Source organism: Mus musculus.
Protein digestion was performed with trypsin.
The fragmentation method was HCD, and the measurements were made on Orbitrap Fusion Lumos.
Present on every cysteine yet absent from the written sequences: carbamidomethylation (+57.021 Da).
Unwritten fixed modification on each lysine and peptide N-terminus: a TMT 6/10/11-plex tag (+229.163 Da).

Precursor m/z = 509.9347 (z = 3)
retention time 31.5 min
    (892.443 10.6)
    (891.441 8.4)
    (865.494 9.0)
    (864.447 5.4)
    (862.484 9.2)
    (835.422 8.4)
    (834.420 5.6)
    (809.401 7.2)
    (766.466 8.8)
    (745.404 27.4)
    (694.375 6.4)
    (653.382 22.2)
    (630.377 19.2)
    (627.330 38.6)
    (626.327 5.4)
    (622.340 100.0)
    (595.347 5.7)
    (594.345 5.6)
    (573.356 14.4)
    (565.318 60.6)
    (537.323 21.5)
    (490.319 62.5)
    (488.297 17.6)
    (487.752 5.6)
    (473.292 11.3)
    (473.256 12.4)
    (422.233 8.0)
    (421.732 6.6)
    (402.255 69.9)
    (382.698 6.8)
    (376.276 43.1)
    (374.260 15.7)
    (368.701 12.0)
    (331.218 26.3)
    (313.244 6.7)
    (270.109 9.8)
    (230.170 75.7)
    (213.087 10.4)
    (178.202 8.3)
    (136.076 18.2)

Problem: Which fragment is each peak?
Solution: 376.276: y1, 490.319: y2, 694.375: y4, 809.401: y5, 331.218: b1, 402.255: b2, 565.318: b3, 622.340: b4, 834.420: b6, 891.441: b7, 473.292: y2-NH3, 573.356: y3-CH4SO, 630.377: y4-CH4SO, 745.404: y5-CH4SO, 374.260: a2, 537.323: a3, 594.345: a4, 213.087: internal-PN[+0.9840], 270.109: internal-GPN[+0.9840], 136.076: Y immonium, 230.170: whole tag

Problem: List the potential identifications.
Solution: TAYGPN[+0.9840]GM[+15.9949]NK
Estimated probability: 99%
Other candidates: none found

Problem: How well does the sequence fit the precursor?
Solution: A theoretical m/z of 509.9341 puts the error at +1.2 ppm.